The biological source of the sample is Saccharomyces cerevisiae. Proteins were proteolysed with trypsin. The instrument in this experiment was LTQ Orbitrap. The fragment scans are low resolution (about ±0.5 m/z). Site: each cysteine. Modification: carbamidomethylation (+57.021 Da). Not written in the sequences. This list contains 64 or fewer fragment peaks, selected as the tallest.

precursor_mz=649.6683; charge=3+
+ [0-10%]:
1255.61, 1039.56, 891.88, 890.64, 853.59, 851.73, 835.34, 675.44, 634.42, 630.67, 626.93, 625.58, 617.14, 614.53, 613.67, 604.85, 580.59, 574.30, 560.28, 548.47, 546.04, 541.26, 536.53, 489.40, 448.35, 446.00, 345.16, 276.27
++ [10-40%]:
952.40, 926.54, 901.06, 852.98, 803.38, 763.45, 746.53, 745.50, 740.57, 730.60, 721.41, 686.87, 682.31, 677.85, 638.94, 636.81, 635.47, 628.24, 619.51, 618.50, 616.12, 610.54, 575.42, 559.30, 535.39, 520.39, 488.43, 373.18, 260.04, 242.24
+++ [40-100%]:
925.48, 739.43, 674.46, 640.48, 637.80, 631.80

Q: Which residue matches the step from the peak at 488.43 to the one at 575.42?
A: The peaks are 86.99 apart, matching serine (S) with residue mass 87.03.

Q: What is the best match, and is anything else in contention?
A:
#1 EIGFSHVSLSSEVSPMIK - almost certain, 99%

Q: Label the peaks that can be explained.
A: {"260.04": "y2", "488.43": "y4", "575.42": "y5", "674.46": "y6", "803.38": "y7", "890.64": "y8", "446.00": "y8²⁺", "546.04": "y10²⁺", "852.98": "y16²⁺", "637.80": "b12²⁺", "686.87": "b13²⁺", "730.60": "b14²⁺", "242.24": "y2-H2O", "580.59": "y11-H2O²⁺", "1039.56": "b10-H2O", "520.39": "b10-H2O²⁺", "1255.61": "b12-H2O", "721.41": "b14-H2O²⁺", "675.44": "y6 iso1"}